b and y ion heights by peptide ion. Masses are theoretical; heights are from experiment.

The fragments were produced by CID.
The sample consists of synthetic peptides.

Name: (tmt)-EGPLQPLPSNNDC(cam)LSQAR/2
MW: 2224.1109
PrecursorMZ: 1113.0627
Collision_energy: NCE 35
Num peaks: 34
359.213 7 b1
416.234 7 b2
461.247 2 y4
513.287 4 b3
574.331 1 y5
626.371 19 b4
631.283 2 y11^2
734.361 46 y6
736.352 4 y13^2
754.430 76 b5
849.388 4 y7
851.482 9 b6
905.449 1 y16^2
933.960 2 y17^2
963.431 6 y8
964.567 50 b7
1061.619 2 b8
1077.474 4 y9
1148.651 2 b9
1164.506 4 y10
1261.559 78 y11
1262.694 36 b10
1374.643 5 y12
1376.737 2 b11
1471.696 100 y13
1491.764 21 b12
1599.754 3 y14
1651.795 1 b13
1712.839 1 y15
1764.879 2 b14
1809.891 4 y16
1851.911 1 b15
1866.913 10 y17
1979.969 1 b16

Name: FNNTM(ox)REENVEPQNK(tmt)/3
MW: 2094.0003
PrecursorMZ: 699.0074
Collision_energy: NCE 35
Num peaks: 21
309.692 1 y3^2
358.219 100 y4^2
376.276 6 y1
422.740 10 y5^2
472.274 2 y6^2
490.319 18 y2
529.296 3 y7^2
576.741 4 b9^2
618.377 13 y3
626.275 23 b10^2
690.796 43 b11^2
715.430 66 y4
780.346 1 b6
844.473 11 y5
860.373 4 b14^2
909.388 2 b7
917.452 2 y13^2
1038.431 1 b8
1152.474 2 b9
1251.542 2 b10
1380.585 9 b11

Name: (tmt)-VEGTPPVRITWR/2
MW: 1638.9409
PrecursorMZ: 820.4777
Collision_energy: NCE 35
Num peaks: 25
329.239 17 b1
361.198 6 y2
458.281 60 b2
462.246 6 y3
512.806 6 y8^2
515.303 11 b3
533.316 11 b8^2
575.330 14 y4
589.858 6 b9^2
591.841 100 y10^2
616.350 57 b4
640.382 9 b10^2
656.362 11 y11^2
713.403 6 b5
731.431 6 y5
733.422 49 b11^2
909.524 9 b7
1024.605 31 y8
1065.625 9 b8
1125.653 3 y9
1178.709 6 b9
1182.674 34 y10
1279.757 6 b10
1311.717 9 y11
1465.836 26 b11

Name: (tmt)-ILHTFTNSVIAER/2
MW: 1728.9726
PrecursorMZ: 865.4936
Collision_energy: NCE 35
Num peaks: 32
304.162 3 y2
343.254 85 b1
375.199 9 y3
456.338 82 b2
471.784 3 b6^2
488.283 7 y4
518.775 4 y9^2
528.806 4 b7^2
572.322 13 b8^2
587.351 6 y5
593.397 53 b3
621.856 7 b9^2
637.828 6 y11^2
674.383 12 y6
678.398 19 b10^2
694.445 31 b4
713.916 16 b11^2
778.438 18 b12^2
788.426 32 y7
841.513 21 b5
889.474 34 y8
942.561 9 b6
1036.542 63 y9
1056.604 12 b7
1137.590 96 y10
1143.636 4 b8
1242.704 7 b9
1274.649 100 y11
1355.788 13 b10
1387.733 78 y12
1426.826 4 b11
1555.868 21 b12

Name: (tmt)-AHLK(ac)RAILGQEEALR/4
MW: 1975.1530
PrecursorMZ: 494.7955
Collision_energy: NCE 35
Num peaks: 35
175.119 9 y1
219.637 1 b2^2
241.157 5 b4^3
288.203 9 y2
301.207 3 b1
316.870 6 b6^3
354.564 15 b7^3
359.240 39 y3
373.196 2 y6^2
392.259 25 b8^3
411.266 24 b9^3
438.266 22 b2
439.282 9 b5^2
453.952 100 b10^3
458.248 3 y8^2
474.801 6 b6^2
475.944 4 y12^3
488.283 45 y4
513.639 14 y13^3
514.790 3 y9^2
531.343 40 b7^2
539.981 28 b12^3
563.660 4 b13^3
587.885 35 b8^2
616.395 40 b9^2
617.325 83 y5
628.359 2 y11^2
680.425 69 b10^2
713.412 3 y12^2
745.384 14 y6
769.954 10 y13^2
802.405 5 y7
809.467 4 b12^2
844.986 2 b13^2
915.489 1 y8

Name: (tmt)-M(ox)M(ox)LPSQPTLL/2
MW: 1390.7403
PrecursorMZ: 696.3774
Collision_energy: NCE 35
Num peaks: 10
245.186 2 y2
377.206 9 b1
443.286 68 y4
524.241 4 b2
571.345 4 y5
637.325 21 b3
755.430 16 y7
821.410 5 b5
949.468 100 b6
1147.569 4 b8

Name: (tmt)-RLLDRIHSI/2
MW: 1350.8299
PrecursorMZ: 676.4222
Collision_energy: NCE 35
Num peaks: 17
356.193 5 y3
364.237 3 b4^2
386.271 9 b1
442.287 5 b5^2
469.277 5 y4
498.829 3 b6^2
499.355 5 b2
567.359 23 b7^2
610.875 92 b8^2
612.439 29 b3
625.378 99 y5
727.466 100 b4
740.405 4 y6
853.489 5 y7
883.568 4 b5
966.573 19 y8
996.652 2 b6

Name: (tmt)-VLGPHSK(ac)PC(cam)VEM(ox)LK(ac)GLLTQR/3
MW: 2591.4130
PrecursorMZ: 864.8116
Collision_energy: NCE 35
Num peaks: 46
303.178 5 y2
329.239 3 b1
367.232 7 b5^2
404.225 26 y3
410.748 4 b6^2
442.323 7 b2
495.800 44 b7^2
499.344 15 b3
517.309 23 y4
544.327 1 b8^2
596.397 3 b4
624.342 17 b9^2
630.393 8 y5
673.876 21 b10^2
687.415 56 y6
733.456 40 b5
738.398 25 b11^2
753.394 3 y12^2
801.921 100 y13^2
811.915 34 b12^2
820.488 22 b6
857.520 20 y7
868.457 2 b13^2
886.974 4 y14^2
930.490 11 y15^2
953.510 60 b14^2
970.604 13 y8
982.021 17 b15^2
990.593 52 b7
999.019 2 y16^2
1038.563 42 b16^2
1047.545 2 y17^2
1087.646 4 b8
1095.105 29 b17^2
1117.640 12 y9
1132.598 3 y19^2
1145.629 5 b18^2
1209.658 6 b19^2
1246.682 20 y10
1247.677 11 b9
1345.751 8 y11
1346.745 8 b10
1475.788 1 b11
1505.781 2 y12
1602.834 26 y13
1859.972 3 y15

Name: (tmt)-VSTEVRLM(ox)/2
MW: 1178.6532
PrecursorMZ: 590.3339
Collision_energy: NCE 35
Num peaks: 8
329.239 16 b1
451.269 58 b6^2
507.811 21 b7^2
517.318 16 b3
534.307 74 y4
646.361 100 b4
745.429 11 b5
851.429 21 y7

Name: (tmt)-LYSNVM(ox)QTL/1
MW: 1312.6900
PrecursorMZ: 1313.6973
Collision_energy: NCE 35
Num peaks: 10
506.318 18 b2
508.244 2 y4
593.350 15 b3
707.393 49 b4
806.461 98 b5
808.387 5 y7
953.496 32 b6
971.450 12 y8
1081.555 57 b7
1182.603 100 b8

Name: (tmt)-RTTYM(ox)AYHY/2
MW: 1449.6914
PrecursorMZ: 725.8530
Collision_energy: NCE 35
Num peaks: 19
319.140 19 y2
386.271 4 b1
432.173 1 y6^2
449.736 2 b5^2
482.203 4 y3
485.255 7 b6^2
487.319 28 b2
553.241 15 y4
566.787 22 b7^2
588.367 3 b3
635.316 100 b8^2
700.276 3 y5
751.430 4 b4
863.339 2 y6
898.465 5 b5
964.387 2 y7
969.503 7 b6
1065.435 3 y8
1132.566 39 b7